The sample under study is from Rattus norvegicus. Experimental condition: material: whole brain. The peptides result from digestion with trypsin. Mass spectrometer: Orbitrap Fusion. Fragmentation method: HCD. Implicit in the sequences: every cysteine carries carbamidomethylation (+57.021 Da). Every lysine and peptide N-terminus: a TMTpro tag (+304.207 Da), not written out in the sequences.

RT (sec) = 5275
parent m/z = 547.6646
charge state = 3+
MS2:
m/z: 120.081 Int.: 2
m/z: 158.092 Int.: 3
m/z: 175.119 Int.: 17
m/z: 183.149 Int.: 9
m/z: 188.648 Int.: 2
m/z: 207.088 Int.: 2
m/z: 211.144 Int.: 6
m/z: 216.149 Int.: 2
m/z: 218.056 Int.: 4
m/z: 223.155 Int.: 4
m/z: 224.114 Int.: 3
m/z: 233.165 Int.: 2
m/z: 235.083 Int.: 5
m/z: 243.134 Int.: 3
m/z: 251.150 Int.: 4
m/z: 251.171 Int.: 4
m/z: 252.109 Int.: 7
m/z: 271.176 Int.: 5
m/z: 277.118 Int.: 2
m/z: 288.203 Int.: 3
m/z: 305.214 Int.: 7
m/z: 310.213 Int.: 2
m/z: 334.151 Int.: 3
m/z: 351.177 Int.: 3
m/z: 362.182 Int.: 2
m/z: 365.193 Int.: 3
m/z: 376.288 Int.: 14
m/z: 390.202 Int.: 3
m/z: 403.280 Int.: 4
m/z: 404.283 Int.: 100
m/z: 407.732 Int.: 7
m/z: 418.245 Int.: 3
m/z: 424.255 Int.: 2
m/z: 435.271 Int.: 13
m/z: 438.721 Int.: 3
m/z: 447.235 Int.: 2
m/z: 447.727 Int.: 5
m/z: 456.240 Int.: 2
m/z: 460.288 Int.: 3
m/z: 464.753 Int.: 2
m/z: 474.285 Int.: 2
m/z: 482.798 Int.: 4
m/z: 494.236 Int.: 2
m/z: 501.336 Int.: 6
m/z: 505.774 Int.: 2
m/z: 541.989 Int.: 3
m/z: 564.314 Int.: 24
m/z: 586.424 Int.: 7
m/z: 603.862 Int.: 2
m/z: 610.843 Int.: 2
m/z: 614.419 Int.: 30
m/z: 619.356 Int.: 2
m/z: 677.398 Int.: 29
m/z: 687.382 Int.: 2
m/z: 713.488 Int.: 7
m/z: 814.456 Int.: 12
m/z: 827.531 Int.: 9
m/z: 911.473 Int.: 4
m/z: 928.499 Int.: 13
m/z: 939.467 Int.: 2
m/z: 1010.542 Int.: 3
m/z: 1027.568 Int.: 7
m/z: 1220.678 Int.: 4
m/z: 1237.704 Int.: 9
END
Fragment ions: immonium F (120.08), y(1)-NH3 (158.09), y(1) (175.12), internal PI-CO (183.15), internal PI (211.14), internal HL-CO (223.16), internal NH-CO (224.11), internal LE (243.13), internal HL (251.15), internal NH (252.11), y(2)-NH3 (271.18), internal EF (277.12), y(2) (288.20), whole tag (305.21), internal PIV (310.21), internal VNH (351.18), internal NHL (365.19), a(1) (376.29), internal LEF (390.20), b(1) (404.28), y(6)++ (407.73), y(3)-NH3 (418.25), internal PIVN (424.26), y(3) (435.27), y(7)-NH3++ (456.24), y(7)++ (464.75), b(6)-NH3++ (474.29), b(6)++ (482.80), internal NHLE (494.24), b(2) (501.34), y(8)-NH3++ (505.77), precursor-NH3+++ (541.99), y(4) (564.31), a(3) (586.42), b(8)++ (603.86), y(10)-NH3++ (610.84), b(3) (614.42), y(10)++ (619.36), y(5) (677.40), b(4) (713.49), y(6) (814.46), b(5) (827.53), y(7)-NH3 (911.47), y(7) (928.50), y(8)-NH3 (1010.54), y(8) (1027.57), y(10)-NH3 (1220.68), y(10) (1237.70)
Suggested sequence: VPIVNHLEFLR
Certainty: confident
Alternative assignments: none close
Mods: only the fixed ones
Chemical formula: C71[13C]7H126N18[15N]2O18
Cleavages seen: 10 of 10
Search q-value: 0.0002
Order taken from the database: none